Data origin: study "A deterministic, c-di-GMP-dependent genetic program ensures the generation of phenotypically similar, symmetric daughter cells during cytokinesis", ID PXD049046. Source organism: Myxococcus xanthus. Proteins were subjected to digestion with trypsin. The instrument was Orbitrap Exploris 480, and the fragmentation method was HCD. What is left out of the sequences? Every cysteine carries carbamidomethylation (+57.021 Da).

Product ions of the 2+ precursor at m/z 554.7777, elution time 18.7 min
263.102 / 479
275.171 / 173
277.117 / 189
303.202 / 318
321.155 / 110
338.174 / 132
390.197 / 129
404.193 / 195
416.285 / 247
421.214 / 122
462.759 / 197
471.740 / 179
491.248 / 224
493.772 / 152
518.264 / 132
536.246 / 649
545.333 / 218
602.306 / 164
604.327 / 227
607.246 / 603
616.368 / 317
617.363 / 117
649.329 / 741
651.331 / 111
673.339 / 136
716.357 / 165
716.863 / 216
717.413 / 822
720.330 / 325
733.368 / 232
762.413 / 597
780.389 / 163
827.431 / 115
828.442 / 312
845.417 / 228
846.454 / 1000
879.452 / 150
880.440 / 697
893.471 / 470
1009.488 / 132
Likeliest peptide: DFETAEIGVK, 0.99
Elemental formula: C49H77N11O18; Monoisotopic mass: 1107.5448 Da; Mass error: -3.6 ppm; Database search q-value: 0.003; Precursor neutral mass: 1107.541 Da
Ions assigned:
b2 263.102
y3 303.202
y4 416.285
y5 545.333
y6 616.368
y7 717.413
y8-18 828.442
y8 846.454